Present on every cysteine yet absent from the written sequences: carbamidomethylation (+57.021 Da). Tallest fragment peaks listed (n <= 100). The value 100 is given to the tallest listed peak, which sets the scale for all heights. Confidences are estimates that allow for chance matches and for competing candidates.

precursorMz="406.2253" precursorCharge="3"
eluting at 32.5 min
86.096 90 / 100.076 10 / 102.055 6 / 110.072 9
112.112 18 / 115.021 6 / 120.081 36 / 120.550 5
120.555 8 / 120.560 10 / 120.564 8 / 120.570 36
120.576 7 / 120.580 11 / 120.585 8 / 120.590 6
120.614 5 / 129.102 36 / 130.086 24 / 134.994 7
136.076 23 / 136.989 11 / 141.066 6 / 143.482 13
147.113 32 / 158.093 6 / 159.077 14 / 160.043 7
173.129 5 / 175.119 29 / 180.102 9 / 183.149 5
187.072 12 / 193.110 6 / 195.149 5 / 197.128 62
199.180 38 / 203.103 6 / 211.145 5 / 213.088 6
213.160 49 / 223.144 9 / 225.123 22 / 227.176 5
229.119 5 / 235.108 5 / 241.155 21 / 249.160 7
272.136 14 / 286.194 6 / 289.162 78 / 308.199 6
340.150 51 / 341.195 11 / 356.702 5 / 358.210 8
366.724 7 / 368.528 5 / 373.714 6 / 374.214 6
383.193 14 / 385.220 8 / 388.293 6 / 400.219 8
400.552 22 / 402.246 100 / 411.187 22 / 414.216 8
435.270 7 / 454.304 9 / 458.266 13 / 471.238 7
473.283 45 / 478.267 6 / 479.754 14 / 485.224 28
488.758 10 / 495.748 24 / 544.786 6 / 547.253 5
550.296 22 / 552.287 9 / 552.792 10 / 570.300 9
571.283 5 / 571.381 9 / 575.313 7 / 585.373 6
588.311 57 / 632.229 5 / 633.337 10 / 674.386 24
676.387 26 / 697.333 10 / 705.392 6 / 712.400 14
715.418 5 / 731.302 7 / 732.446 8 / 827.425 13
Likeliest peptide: LIYDSHEVIK - 95%
Precursor mass error: +3.4 ppm | Explained intensity: 24% | Cleavages seen: 5 of 9
Peak assignments:
- y1, 147.11
- y6, 712.40
- y6²⁺, 356.70
- y7, 827.43
- y7²⁺, 414.22
- y8²⁺, 495.75
- y9²⁺, 552.29
- y9³⁺, 368.53
- b2, 227.18
- y1-H2O, 129.10
- y1-NH3, 130.09
- a2, 199.18
- parent-H2O³⁺, 400.22
- parent-NH3³⁺, 400.55
- immonium L/I, 86.10
- immonium E, 102.06
- immonium H, 110.07
- immonium Y, 136.08
- y9²⁺ 13C, 552.79

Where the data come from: Digest: trypsin. Instrument for these spectra: Orbitrap Ascend.